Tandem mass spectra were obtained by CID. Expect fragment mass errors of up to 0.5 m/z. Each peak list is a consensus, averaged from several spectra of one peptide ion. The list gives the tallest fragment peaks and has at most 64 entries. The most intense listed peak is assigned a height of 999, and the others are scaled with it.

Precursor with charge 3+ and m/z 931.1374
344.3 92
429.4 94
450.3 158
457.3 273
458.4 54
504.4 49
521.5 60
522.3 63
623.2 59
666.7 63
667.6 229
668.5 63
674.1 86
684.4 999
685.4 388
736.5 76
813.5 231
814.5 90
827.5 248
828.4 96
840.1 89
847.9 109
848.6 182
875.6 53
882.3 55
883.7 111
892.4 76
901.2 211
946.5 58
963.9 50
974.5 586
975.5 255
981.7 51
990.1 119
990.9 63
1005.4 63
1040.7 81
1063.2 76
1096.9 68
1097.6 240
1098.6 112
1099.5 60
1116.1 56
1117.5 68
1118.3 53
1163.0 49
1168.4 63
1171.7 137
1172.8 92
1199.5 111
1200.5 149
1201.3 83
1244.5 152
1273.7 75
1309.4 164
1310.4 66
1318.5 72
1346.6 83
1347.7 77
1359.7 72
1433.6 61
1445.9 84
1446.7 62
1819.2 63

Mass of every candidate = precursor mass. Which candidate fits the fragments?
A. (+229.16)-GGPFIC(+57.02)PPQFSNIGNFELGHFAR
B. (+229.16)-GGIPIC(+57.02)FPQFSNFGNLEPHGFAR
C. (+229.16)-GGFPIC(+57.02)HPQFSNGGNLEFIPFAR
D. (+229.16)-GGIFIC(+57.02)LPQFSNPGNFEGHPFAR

The answer is B, (+229.16)-GGIPIC(+57.02)FPQFSNFGNLEPHGFAR. Match counts for b and y ions: 4 for A, 22 for B, 8 for C and 10 for D.

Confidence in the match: very high, 99%
Fragment ions: 450.3 is y4; 684.4 is y6 +PH; 813.5 is y7 +E; 1040.7 is y9 +NL; 1097.6 is y10 +G; 1063.2 is y18(2+); 344.3 is b2 +(+229.16)-GG; 457.3 is b3 +I; 667.6 is b5 +PI; 827.5 is b6 +C(+57.02); 974.5 is b7 +F; 674.1 is b10(2+) +PQF; 1433.6 is b11 +S; 847.9 is b13(2+) +NF; 990.1 is b16(2+) +GNL; 1200.5 is b20(2+); 1273.7 is b21(2+) +F; 1309.4 is b22(2+) +A; 429.4 is a3; 946.5 is a7; 1171.7 is b19(2+) or a9; 458.4 is b3 13C; 668.5 is b5 13C; 685.4 is y6 13C; 814.5 is y7 13C; 828.4 is b6 13C; 975.5 is b7 13C; 1098.6 is y10 13C